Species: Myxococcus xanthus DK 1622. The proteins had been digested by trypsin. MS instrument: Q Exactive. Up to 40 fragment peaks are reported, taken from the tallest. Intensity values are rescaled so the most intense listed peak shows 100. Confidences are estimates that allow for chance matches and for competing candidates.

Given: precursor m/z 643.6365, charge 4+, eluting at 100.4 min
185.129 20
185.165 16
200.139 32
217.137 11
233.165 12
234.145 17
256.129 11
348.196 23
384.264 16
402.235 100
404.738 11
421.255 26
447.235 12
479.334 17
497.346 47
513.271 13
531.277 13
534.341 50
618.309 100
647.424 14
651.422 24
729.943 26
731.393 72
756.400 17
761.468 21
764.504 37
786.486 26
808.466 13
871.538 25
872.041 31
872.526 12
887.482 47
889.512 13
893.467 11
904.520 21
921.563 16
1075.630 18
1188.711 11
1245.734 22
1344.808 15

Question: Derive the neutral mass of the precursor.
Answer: It is 2570.517 Da, since (m/z − 1.00728) × 4 gives that value.

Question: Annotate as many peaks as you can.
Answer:
mz,ion
185.129,b2+
200.139,internal-AK
234.145,y2+
256.129,internal-PAS
384.264,b4+
402.235,y4+
479.334,b5-H2O+
497.346,b5+
513.271,y5-H2O+
531.277,y5+
618.309,y6+
651.422,b7+
729.943,b14++
731.393,y7+
764.504,b8+
786.486,b15++
871.538,b17++
872.041,b17++ 13C
887.482,y9+
904.520,y17++

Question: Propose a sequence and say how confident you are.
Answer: {"ALAKLPGLPELRAQLLGVISEPASK": "99%"}

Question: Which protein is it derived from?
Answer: Large ribosomal subunit protein uL10 (rplJ, Q1D7U5), residues 124 to 148.

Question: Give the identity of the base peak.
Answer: Ion: y4+. m/z: 402.235. Corresponds to the last 4 residues (PASK), charge 1+.